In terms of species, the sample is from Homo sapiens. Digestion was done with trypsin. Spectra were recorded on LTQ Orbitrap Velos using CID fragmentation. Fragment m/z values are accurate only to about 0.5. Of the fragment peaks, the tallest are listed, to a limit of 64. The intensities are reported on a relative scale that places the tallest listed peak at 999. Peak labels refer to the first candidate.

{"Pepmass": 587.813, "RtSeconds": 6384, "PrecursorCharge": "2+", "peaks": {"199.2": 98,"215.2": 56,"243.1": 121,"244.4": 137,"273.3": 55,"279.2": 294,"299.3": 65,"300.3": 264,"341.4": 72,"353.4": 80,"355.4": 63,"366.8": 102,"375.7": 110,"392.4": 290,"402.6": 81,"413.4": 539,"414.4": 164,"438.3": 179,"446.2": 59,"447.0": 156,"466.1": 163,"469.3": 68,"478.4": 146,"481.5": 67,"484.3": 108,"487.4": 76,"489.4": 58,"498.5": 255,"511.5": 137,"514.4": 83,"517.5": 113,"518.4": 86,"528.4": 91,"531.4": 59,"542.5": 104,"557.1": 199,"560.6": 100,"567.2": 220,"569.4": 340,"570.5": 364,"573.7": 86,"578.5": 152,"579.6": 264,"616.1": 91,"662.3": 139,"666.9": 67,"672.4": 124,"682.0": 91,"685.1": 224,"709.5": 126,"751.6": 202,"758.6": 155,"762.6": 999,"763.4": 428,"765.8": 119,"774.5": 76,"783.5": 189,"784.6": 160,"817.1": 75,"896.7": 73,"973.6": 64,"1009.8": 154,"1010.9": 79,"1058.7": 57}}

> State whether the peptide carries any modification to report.
Yes, the peptide bears oxidation on M10.

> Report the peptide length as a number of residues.
Number of residues: 10.

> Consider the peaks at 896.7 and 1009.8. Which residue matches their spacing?
The observed gap, 113.1, agrees with the residue mass of leucine or isoleucine (L/I), 113.1.

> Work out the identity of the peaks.
762.6 y_6, 413.4 b_4, 763.4 y_6 13C, 279.2 y_2, 392.4 y_3, 300.3 b_3, 783.5 b_7, 414.4 b_4 13C, 1009.8 b_9, 578.5 y_4, 1010.9 b_9 13C, 896.7 b_8

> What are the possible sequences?
* LGELPSWILM[+15.9949]	0.99

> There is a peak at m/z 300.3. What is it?
m/z 300.3 is assigned as b_3, that is, the first 3 residues (LGE), charge 1+.

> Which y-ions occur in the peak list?
y2, y3, y4 and y6.